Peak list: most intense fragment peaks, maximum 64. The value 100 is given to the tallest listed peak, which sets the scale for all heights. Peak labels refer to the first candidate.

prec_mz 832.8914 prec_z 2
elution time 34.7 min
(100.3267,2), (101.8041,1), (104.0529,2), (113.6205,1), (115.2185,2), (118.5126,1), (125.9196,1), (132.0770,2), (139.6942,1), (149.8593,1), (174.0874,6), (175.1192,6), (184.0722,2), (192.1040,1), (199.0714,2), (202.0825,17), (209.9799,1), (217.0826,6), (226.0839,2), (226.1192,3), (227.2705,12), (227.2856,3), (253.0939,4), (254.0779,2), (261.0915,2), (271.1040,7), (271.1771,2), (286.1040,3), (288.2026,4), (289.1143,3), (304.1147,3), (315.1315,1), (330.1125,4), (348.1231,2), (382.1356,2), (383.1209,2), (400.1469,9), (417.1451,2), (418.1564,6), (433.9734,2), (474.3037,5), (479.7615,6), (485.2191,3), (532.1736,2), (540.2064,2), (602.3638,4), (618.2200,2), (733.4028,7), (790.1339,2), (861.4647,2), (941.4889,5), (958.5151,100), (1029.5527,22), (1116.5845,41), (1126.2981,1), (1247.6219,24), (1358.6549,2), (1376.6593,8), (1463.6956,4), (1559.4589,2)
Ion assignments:
- 175.1192: y1
- 288.2026: y2
- 474.3037: y4
- 602.3638: y5
- 733.4028: y6
- 861.4647: y7
- 958.5151: y8
- 479.7615: y8(2+)
- 1029.5527: y9
- 1116.5845: y10
- 1247.6219: y11
- 1376.6593: y12
- 1463.6956: y13
- 202.0825: b2
- 289.1143: b3
- 418.1564: b4
- 271.1771: y2-NH3
- 941.4889: y8-NH3
- 1358.6549: y12-H2O
- 184.0722: b2-H2O
- 271.1040: b3-H2O
- 400.1469: b4-H2O
- 532.1736: b5-NH3
- 618.2200: b6-H2O
- 174.0874: a2
- 199.0714: int(SE-H2O)
- 217.0826: int(SE)
- 226.1192: int(PQ)
- 261.0915: int(EM)
- 286.1040: int(SSE-H2O)
- 304.1147: int(SSE)
- 330.1125: int(SEM-H2O)
- 348.1231: int(SEM)
- 485.2191: int(PQMQ)
- 104.0529: immonium M
Candidates, best first: {"NSSEMSAPQMQSVLR": "secure, 99%"}
Precursor error: +1.5 ppm
Bonds covered: 12 of 14
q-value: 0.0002
Measured neutral mass: 1663.768 Da
Order not fixed by the main ion series: N1-S2, S12-V13

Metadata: Proteins were cut into peptides with trypsin. MS/MS fragmentation: HCD.